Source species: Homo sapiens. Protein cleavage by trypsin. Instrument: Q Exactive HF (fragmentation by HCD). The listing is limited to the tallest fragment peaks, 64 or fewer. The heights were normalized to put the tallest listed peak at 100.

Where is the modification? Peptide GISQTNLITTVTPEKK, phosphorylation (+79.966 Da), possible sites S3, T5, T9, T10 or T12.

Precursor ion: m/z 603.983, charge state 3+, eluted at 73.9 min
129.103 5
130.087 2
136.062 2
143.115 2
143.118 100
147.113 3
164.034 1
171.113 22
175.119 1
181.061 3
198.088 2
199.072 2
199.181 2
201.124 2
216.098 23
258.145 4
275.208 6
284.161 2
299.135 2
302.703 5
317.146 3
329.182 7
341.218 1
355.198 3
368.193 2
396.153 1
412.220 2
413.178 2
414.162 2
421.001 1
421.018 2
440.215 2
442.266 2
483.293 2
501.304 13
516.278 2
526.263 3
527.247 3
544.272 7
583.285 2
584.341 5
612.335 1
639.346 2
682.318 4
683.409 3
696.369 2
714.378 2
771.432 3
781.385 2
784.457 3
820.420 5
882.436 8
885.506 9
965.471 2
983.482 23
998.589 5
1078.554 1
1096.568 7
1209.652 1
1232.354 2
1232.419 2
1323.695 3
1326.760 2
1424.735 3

What is seen for y5 at 682.318 and y6 at 781.385 fits T12 and does not fit T10. Fits T12, not T9: y5 at 682.318, y6 at 781.385 and y7 at 882.436. The evidence from y7 at 882.436, y8 at 983.482 and y9 at 1096.568 fits T12 and not T5. The modification is assigned to T12: GISQTNLITTVT(+79.97)PEKK.

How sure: 99%
Ions assigned: 129.103 y1-H2O; 130.087 y1-NH3; 143.118 a2; 147.113 y1; 171.113 b2; 198.088 int. SQ-H2O; 201.124 int. IS; 216.098 int. SQ; 258.145 b3; 275.208 y2; 299.135 int. SQT-H2O; 317.146 int. SQT; 329.182 int. ISQ; 341.218 int. NLI; 355.198 int. PEK; 368.193 b4-H2O; 442.266 int. TNLI; 483.293 y4-H2O; 501.304 y4; 583.285 b6-H2O; 584.341 y5-H3PO4; 682.318 y5; 683.409 y6-H3PO4; 696.369 b7-H2O; 714.378 b7; 771.432 y14-H3PO4²⁺; 781.385 y6; 784.457 y7-H3PO4; 820.420 y14²⁺; 882.436 y7; 885.506 y8-H3PO4; 965.471 y8-H2O; 983.482 y8; 998.589 y9-H3PO4; 1078.554 y9-H2O; 1096.568 y9; 1209.652 y10; 1323.695 y11; 1326.760 y12-H3PO4; 1424.735 y12